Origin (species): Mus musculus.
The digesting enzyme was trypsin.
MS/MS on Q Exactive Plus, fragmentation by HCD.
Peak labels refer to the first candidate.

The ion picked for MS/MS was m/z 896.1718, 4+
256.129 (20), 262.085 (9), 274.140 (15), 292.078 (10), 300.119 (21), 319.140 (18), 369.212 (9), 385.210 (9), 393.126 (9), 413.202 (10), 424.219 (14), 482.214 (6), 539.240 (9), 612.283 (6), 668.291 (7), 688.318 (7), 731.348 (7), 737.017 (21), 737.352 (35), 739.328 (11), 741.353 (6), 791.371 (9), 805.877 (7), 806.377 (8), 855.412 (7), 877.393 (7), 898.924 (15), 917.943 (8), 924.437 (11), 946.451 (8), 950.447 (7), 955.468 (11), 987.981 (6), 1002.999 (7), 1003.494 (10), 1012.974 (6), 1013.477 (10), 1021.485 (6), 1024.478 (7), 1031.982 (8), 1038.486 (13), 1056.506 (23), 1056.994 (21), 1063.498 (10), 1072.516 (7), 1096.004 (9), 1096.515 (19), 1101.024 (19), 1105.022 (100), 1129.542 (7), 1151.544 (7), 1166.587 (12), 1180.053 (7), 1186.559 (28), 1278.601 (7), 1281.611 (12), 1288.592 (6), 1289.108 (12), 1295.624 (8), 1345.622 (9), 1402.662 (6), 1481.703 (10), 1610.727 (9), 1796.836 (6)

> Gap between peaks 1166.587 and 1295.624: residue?
The two peaks differ by 129.037; this matches glutamate (E), residue mass 129.043.

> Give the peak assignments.
- y3 +NYK, 424.219
- y4 +D, 539.240
- y5 +E, 668.291
- y6 +A, 739.328
- y8 +GK, 924.437
- y9 +N, 1038.486
- y10 +K, 1166.587
- y11 +E, 1295.624
- y12 +W, 1481.703
- y12^2+, 741.353
- y13 +E, 1610.727
- y13^2+, 805.877
- y14^2+ +V, 855.412
- y15 +S, 1796.836
- y15^2+, 898.924
- y16^2+ +I, 955.468
- y17^2+ +D, 1012.974
- y18^2+ +S, 1056.506
- y19^2+ +P, 1105.022
- y19^3+, 737.017
- y20^2+ +Y, 1186.559
- y20^3+, 791.371
- y22^2+ +GF, 1288.592
- y23^2+ +N, 1345.622
- b3 +SVS, 274.140
- b10, 1063.498
- y11-NH3, 1278.601
- y16-H2O^2+, 946.451
- y19-H2O^2+, 1096.004
- y19-NH3^2+, 1096.515
- b3-H2O, 256.129
- b4-H2O, 369.212
- TC(+57.02) internal, 262.085
- C(+57.02)M internal, 292.078
- PSD internal, 300.119
- NGF internal, 319.140
- TC(+57.02)M internal, 393.126
- PSDI internal, 413.202
- y19^3+ 13C, 737.352
- y13^2+ 13C, 806.377
- y17^2+ 13C, 1013.477

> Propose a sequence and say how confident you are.
SVSLTC(+57.02)MINGFYPSDISVEWEKNGKAEDNYK - firm